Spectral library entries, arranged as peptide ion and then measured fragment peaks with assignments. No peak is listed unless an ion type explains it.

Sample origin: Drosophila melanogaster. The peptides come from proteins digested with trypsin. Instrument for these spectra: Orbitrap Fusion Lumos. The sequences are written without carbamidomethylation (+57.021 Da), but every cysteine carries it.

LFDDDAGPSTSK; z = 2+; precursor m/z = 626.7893
120.08 = 105 imm F;
129.10 = 41 y1-H2O;
233.16 = 347 a2;
244.10 = 67 internal-DAG;
261.16 = 87 b2;
519.27 = 85 y5;
576.30 = 140 y6;
647.33 = 112 y7;
762.37 = 66 y8;
877.39 = 180 y9;
974.40 = 99 y10-H2O;
992.42 = 999 y10;
1139.50 = 178 y11
Est. probability: 0.99